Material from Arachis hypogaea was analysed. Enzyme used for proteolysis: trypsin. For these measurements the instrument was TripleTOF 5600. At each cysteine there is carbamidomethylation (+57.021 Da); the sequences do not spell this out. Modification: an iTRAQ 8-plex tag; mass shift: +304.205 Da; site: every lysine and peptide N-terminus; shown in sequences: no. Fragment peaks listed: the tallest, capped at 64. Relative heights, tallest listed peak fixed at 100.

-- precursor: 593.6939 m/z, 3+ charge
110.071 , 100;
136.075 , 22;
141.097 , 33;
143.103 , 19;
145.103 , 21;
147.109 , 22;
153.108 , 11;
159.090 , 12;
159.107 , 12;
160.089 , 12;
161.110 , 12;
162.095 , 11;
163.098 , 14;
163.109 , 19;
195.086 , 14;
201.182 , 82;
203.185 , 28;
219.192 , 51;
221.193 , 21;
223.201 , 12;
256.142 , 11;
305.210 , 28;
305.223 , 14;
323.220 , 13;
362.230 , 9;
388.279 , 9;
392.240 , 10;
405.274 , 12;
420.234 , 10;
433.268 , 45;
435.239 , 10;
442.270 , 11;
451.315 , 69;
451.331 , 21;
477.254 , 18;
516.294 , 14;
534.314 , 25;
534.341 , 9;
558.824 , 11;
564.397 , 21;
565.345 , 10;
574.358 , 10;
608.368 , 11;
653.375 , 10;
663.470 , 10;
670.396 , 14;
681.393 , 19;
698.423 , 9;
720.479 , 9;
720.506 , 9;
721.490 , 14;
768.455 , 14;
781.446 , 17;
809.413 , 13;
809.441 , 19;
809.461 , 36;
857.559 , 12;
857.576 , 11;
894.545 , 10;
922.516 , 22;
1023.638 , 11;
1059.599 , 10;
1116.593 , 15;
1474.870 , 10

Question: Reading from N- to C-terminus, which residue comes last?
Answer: It is lysine (K).

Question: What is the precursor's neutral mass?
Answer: It is 1778.060 Da, since (m/z − 1.00728) × 3 gives that value.

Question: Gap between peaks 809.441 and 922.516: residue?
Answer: gap=113.075; residue=leucine or isoleucine (L/I); residue mass=113.084

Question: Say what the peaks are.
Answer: 110.071 imm. H; 451.315 y(1); 433.268 b(1); 305.210 tag ion; 534.314 b(2); 922.516 b(5); 564.397 y(2); 681.393 b(3); 809.441 b(4); 781.446 a(4); 1116.593 b(7); 857.559 y(5); 405.274 a(1); 1059.599 b(6); 663.470 y(3); 720.479 y(4)

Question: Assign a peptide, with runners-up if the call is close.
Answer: QTFQLHGVLK (near certain, 99%)

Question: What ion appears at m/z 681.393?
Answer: The ion b(3) gives the peak at m/z 681.393; it corresponds to the first 3 residues (QTF), charge 1+.

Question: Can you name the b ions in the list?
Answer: b1, b2, b3, b4, b5, b6 and b7.

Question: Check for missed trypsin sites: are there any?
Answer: Missed cleavages: none.

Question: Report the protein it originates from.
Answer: Sulfite reductase [ferredoxin], chloroplastic (Ahy_B03g067018, A0A445A5G2), residues 163 to 172.